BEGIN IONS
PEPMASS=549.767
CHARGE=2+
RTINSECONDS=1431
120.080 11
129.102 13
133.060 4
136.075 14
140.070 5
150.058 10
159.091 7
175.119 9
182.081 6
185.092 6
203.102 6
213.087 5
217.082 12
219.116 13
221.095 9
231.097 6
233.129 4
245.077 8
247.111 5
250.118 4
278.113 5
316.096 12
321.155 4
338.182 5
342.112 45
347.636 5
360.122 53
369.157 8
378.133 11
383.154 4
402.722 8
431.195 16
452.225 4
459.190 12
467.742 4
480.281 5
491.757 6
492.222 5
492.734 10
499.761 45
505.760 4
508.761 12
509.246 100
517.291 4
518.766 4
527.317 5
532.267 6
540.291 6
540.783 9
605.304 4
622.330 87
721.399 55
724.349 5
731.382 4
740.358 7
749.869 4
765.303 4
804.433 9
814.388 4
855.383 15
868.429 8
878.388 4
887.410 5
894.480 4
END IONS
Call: ETM[Oxidation]VIGNYR - 99%
Formula: C46H75N13O16S; Calculated monoisotopic mass: 1097.5175 Da; Bond coverage: 7 of 8; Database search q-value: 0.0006; Precursor neutral mass: 1097.519 Da; Stretches of unproven order: E1-T2
Ion assignments:
175.119  y1
338.182  y2
452.225  y3
509.246  y4
622.330  y5
721.399  y6
868.429  y7
231.097  b2
378.133  b3
321.155  y2-NH3
492.222  y4-NH3
605.304  y5-NH3
804.433  y7-CH4SO
213.087  b2-H2O
360.122  b3-H2O
459.190  b4-H2O
203.102  a2
219.116  internal M[Oxidation]V-CO
247.111  internal M[Oxidation]V
250.118  internal NY-CO
278.113  internal NY
136.075  imm. Y

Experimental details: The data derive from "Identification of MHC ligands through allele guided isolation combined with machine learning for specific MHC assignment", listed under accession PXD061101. Organism of origin: Homo sapiens. Conditions of this sample: strain: LP-1; material: cell line MHC class I immunopeptides; extract: sequential acetonitrile elution (mix). Digestion protocol: none (no protease). Run on Q Exactive, fragmented with HCD.